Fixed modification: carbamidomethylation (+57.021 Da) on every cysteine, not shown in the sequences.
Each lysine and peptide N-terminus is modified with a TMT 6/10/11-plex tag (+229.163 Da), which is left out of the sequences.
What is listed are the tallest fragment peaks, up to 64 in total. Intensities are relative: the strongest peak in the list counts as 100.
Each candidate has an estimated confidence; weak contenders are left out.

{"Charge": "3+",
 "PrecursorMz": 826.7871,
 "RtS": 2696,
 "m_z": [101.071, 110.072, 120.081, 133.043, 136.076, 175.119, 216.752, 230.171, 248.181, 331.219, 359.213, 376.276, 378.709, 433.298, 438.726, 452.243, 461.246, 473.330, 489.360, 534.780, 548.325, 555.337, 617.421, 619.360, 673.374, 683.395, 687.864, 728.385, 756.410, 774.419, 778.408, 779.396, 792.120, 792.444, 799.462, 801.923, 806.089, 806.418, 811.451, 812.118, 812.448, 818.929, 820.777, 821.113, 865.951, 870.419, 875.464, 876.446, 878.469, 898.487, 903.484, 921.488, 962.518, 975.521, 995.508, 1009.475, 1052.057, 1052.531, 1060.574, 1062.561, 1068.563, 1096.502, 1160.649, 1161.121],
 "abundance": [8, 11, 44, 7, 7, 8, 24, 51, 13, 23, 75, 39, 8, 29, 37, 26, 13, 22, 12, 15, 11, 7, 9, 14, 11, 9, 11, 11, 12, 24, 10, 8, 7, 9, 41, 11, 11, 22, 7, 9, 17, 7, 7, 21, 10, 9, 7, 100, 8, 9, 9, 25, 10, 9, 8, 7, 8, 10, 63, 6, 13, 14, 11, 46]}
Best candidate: EPVQQLTQAQVEQMQLK plus a sodium ion in place of a proton (+21.982 Da), site not determined
Chance of being right: 40%
Annotated peaks: 101.071 immonium Q, 230.171 whole tag, 331.219 a1, 359.213 b1, 376.276 y1, 489.360 y2, 555.337 b3, 617.421 y3, 683.395 b4, 811.451 b5, 820.777 parent-H2O^3, 821.113 parent-NH3^3, 898.487 y13^2, 962.518 y14^2, 1052.057 y16-NH3^2, 1060.574 y16^2

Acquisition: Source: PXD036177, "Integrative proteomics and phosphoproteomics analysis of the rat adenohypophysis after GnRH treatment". Biological source: Rattus norvegicus. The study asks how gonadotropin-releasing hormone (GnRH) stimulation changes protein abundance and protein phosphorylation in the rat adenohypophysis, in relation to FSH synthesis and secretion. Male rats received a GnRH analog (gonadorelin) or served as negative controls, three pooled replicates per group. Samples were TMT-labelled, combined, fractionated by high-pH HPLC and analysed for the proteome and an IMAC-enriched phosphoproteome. The sample: material: adenohypophysis; multiplexed conditions: negative control and GnRH (gonadorelin) treated. The proteins had been digested by trypsin. Acquired on Q Exactive HF with HCD.